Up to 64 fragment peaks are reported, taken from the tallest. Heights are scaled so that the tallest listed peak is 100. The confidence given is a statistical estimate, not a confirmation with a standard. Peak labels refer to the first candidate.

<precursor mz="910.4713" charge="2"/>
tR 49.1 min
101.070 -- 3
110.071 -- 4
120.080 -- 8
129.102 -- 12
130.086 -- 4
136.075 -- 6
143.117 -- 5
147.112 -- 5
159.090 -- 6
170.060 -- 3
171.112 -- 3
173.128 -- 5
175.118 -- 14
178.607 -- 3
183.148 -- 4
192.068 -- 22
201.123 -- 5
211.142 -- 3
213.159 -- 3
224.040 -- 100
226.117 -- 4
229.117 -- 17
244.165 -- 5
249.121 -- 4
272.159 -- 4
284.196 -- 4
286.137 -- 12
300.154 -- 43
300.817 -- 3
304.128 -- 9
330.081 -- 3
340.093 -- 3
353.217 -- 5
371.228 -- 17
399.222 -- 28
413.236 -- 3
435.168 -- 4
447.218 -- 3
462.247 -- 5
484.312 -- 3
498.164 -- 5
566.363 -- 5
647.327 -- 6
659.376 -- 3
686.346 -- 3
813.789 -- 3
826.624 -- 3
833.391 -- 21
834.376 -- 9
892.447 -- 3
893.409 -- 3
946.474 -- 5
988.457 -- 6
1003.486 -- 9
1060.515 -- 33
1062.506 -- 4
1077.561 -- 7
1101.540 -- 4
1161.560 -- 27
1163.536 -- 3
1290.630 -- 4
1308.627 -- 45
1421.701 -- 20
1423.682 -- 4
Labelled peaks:
y1 +R 175.118
y4 +GMV 462.247
y6 +NA 647.327
y8 +GE 833.391
y9 +I 946.474
y10 +G 1003.486
y11 +G 1060.515
y12 +T 1161.560
y13 +F 1308.627
y14 +I 1421.701
b2 +LD 229.117
b3 +A 300.154
b4 +V 399.222
b6 +IF 659.376
y13-18 1290.630
a2 201.123
a3 272.159
a4 371.228
int. AV-28 143.117
int. AV 171.112
int. VI 213.159
int. FT 249.121
int. AVI 284.196
int. DAV 286.137
Imm-F 120.080
Top hit: LDAVIFTGGIGENAGMVR
P(correct): 99%
Other possibilities: n/a
Formula: C79H130N22O25S
Monoisotopic mass: 1818.9298 Da
Precursor mass error: -1.0 ppm
Share of listed intensity explained: 54%
Cleavages seen: 12 of 17
Residues whose order the peaks leave open: L1-D2, G11-E12, N13-A14, G15-V17

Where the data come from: Protease: trypsin. Instrument: Q Exactive HF.